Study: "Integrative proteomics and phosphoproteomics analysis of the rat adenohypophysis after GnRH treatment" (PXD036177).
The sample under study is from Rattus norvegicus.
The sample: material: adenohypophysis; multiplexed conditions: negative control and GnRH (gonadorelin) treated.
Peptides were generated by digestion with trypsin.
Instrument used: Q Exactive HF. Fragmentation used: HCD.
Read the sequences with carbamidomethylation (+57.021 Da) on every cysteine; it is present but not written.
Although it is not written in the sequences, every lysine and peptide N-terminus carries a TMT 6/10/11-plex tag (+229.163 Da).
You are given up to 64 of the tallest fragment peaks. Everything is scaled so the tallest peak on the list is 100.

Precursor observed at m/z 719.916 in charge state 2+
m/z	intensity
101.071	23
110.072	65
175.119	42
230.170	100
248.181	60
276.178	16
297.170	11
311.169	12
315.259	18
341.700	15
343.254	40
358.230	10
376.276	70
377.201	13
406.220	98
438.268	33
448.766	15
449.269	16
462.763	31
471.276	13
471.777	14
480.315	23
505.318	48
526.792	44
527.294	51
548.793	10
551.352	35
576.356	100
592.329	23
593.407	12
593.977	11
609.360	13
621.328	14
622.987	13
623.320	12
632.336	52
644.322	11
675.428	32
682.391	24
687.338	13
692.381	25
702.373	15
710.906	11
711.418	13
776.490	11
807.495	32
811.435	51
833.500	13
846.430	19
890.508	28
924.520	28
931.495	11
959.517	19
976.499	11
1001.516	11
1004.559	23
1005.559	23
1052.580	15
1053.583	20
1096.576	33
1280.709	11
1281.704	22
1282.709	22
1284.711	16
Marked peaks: 175.119 = y1 +R, 632.336 = y6, 846.430 = y8 +VD, 959.517 = y9 +L, 1096.576 = y10 +H, 548.793 = y10^2+, 343.254 = b1 +I, 480.315 = b2 +H, 807.495 = b5 +LVD, 315.259 = a1, 710.906 = precursor-H2O^2+, 110.072 = Imm-H, 230.170 = tag ion
Peptide: IHLVDLAGSER
How sure: 0.60
Other possibilities: LHLVDLAGSER (prob. 0.40)
Precursor neutral mass: 1437.817 Da
Another precursor seems to contribute: AHLMEIQVNGGTVAEK (3+, m/z 719.07): 376.276 = y1, 438.268 = b2, 505.318 = y2, 551.352 = b3, 576.356 = y3, 675.428 = y4, 682.391 = b4, 811.435 = b5, 833.500 = y6, 924.520 = b6, 1004.559 = y8, 1052.580 = b7